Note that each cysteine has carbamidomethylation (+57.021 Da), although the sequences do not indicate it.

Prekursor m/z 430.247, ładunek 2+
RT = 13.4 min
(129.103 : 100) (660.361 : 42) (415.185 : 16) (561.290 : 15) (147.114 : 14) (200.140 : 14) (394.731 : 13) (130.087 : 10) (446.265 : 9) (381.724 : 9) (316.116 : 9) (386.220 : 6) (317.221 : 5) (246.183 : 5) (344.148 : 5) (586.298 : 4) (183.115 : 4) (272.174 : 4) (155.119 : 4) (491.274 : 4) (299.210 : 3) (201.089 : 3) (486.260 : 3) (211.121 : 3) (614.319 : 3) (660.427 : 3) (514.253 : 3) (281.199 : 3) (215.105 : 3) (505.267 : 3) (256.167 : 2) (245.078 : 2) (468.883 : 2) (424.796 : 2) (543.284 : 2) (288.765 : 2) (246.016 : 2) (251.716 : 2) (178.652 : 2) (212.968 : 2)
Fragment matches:
129.103: y1-H2O
130.087: y1-NH3
147.114: y1
183.115: b2-NH3
200.140: b2
201.089: int. EA
215.105: int. VD
245.078: int. DE
246.183: y2
281.199: b3-H2O
299.210: b3
316.116: int. DEA
317.221: y3
344.148: int. VDE
386.220: y7-NH3²⁺
394.731: y7²⁺
415.185: int. VDEA
446.265: y4
543.284: b5
561.290: y5
614.319: b6
660.361: y6
Matches:
* AKVDEAVK, 99%
Bond coverage: 7 of 7 | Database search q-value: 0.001 | Source protein: Bifunctional glutamate/proline--tRNA ligase (LOC113498448, A0A7E5W0U1) | Protein's organism: Trichoplusia ni | Measured neutral mass: 858.479 Da

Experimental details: Organism: Trichoplusia ni. Proteolytic enzyme: trypsin. Mass spectrometer: Orbitrap Exploris 480. Fragmentation method: HCD.